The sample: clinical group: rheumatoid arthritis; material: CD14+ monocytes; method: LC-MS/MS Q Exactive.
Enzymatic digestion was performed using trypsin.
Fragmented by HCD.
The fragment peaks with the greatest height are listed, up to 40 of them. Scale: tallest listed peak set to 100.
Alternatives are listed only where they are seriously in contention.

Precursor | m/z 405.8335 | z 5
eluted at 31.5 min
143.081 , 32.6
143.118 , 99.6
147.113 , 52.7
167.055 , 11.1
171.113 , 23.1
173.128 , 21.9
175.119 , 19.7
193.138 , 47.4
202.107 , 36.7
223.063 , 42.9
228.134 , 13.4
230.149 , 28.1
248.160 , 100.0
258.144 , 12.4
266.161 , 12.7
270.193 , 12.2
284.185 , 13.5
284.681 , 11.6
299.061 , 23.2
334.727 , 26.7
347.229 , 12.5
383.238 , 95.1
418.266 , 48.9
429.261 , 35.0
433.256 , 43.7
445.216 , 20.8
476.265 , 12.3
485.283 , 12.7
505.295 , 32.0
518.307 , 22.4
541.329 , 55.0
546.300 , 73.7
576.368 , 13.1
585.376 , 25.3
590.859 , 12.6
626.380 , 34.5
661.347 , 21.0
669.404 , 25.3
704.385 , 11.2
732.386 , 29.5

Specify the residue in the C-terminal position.
Lysine [K].

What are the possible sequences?
1) [+42.0106]-ALRYPMAVGLNKGHKVTK	confident, 99%

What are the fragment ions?
m/z 147.113: y1
m/z 248.160: y2
m/z 347.229: y3
m/z 669.404: y6
m/z 541.329: y10(2+)
m/z 590.859: y11(2+)
m/z 626.380: y12(2+)
m/z 383.238: b3
m/z 546.300: b4
m/z 230.149: y2-H2O
m/z 518.307: a4
m/z 228.134: int(AVG)
m/z 433.256: int(LRY)

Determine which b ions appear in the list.
b3 and b4.

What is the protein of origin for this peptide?
Large ribosomal subunit protein eL36 (RPL36, Q9Y3U8), residues 2 to 19.

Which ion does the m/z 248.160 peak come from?
It is y2 at m/z 248.160: the last 2 residues (TK), charge 1+.

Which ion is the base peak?
The peak at m/z 248.160 belongs to y2, i.e. the last 2 residues (TK), charge 1+.